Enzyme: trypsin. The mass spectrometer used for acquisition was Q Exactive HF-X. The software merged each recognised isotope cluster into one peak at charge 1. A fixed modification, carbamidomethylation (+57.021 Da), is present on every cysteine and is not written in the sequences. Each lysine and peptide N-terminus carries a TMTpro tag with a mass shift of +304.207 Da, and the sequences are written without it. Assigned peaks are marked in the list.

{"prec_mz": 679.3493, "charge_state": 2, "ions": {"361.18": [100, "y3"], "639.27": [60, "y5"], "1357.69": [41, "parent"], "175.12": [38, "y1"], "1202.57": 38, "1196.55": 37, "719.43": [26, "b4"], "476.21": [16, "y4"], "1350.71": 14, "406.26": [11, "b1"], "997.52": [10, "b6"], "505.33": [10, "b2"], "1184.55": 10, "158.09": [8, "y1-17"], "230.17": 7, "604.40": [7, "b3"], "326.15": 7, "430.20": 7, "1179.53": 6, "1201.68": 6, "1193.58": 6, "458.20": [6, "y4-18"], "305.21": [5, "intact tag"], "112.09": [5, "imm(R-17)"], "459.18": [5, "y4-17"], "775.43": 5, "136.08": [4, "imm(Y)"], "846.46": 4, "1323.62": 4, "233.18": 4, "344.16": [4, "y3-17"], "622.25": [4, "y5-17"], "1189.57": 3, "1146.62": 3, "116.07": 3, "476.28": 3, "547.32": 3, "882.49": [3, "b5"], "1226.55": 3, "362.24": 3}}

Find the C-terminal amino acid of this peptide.
R, arginine.

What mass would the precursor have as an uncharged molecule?
In daltons, 1356.684, from (m/z − 1.00728) × 2.

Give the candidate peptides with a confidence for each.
{"TVVDYN(deam)GER": "99%"}

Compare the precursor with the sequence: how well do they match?
Calculation gives m/z 679.3496, hence an error of -0.4 ppm.

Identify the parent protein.
Protein disulfide-isomerase (P4HB, A0A9F2R4S6), residues 458 to 466.